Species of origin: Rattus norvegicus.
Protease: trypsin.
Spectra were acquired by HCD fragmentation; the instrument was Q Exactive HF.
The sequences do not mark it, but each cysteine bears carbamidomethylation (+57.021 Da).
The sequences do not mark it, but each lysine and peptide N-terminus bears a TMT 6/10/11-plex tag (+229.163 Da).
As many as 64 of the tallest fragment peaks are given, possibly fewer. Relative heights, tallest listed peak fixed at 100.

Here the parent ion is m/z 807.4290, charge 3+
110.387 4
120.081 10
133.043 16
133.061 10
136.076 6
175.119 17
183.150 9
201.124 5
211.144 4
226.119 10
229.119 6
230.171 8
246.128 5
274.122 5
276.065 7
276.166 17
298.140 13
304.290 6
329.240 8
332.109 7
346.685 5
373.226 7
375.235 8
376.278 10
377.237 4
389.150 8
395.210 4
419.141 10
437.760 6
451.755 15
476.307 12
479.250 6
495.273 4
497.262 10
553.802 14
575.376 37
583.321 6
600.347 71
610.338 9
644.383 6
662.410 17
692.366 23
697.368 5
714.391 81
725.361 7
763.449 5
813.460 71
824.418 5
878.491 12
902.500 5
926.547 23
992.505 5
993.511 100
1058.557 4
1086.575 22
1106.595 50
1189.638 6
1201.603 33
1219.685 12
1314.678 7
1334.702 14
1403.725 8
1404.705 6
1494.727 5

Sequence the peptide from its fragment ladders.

The precursor is at m/z 807.4290, its charge is 3+, and its neutral mass is 2419.265 Da.

Starting from water plus a proton (19.018), the y series reads from the C-terminus:
y1 175.119: +156.101 = R
y2 276.166: +101.047 = T
y3 375.235: +99.069 = V
y5 600.347: +225.112 = tentatively P + Q, order unknown
y6 714.391: +114.044 = N
y7 813.460: +99.069 = V
y8 926.547: +113.087 = L/I
y9 1086.575: +160.028 = C(+57.02)
y10 1201.603: +115.028 = D
y11 1314.678: +113.075 = L/I
Last y -> MH+ (whole peptide): 1105.59 = a gap that this step does not resolve

b ladder (N-terminus first), start = proton (1.007):
b1 329.240: +328.233 = V with the terminal +229.16
b2 476.307: +147.067 = F
b3 575.376: +99.069 = V
b4 662.410: +87.034 = S
b5 763.449: +101.039 = T
b6 878.491: +115.042 = D
b7 993.511: +115.020 = D
b8 1106.595: +113.084 = L/I
b9 1219.685: +113.090 = L/I
b10 1334.702: +115.017 = D
b11 1494.727: +160.025 = C(+57.02)

From these steps alone: VFVSTDDLLDCLVN<225.112>VTR. L stands for leucine or isoleucine, which have the same mass.

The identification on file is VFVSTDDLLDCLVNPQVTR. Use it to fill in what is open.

225.112: PQ, 225.111 by calculation
Calculated mass 2419.262 Da; observed 2419.265 Da.

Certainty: confident, 99%
Assigned peaks: 175.119 -> y1, 276.166 -> y2, 375.235 -> y3, 600.347 -> y5, 714.391 -> y6, 813.460 -> y7, 926.547 -> y8, 1086.575 -> y9, 1201.603 -> y10, 1314.678 -> y11, 329.240 -> b1, 476.307 -> b2, 575.376 -> b3, 662.410 -> b4, 763.449 -> b5, 878.491 -> b6, 993.511 -> b7, 1106.595 -> b8, 1219.685 -> b9, 1334.702 -> b10, 1494.727 -> b11, 583.321 -> y5-NH3, 697.368 -> y6-NH3, 201.124 -> int VT, 226.119 -> int PQ, 229.119 -> int DL, 246.128 -> int CL-CO, 274.122 -> int CL, 276.065 -> int DC, 332.109 -> int TDD, 389.150 -> int LDC, 419.141 -> int STDD, 120.081 -> imm. F, 133.043 -> imm. C(cam), 230.171 -> intact tag